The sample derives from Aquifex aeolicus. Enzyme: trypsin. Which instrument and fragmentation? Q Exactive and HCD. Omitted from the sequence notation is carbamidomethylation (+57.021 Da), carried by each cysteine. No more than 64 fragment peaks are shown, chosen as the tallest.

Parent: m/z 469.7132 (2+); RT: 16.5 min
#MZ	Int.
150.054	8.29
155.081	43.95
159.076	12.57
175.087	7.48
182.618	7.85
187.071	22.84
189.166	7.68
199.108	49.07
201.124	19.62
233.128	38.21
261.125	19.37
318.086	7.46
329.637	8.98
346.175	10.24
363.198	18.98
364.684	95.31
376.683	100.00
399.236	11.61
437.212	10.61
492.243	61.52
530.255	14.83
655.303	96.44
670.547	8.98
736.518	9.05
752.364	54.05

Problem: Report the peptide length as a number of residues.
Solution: 8 amino acid residues.

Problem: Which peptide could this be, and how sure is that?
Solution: ADPYETSR (confidence 99%)

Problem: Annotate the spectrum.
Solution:
- y6^2, 376.683
- y5, 655.303
- y4, 492.243
- y6, 752.364
- int PY-CO, 233.128
- b2, 187.071
- int PY, 261.125
- y3, 363.198
- a2, 159.076
- y3-NH3, 346.175

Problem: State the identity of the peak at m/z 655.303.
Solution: The signal at m/z 655.303 corresponds to y5, namely the last 5 residues (YETSR), charge 1+.

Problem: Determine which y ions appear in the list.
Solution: y3, y4, y5 and y6.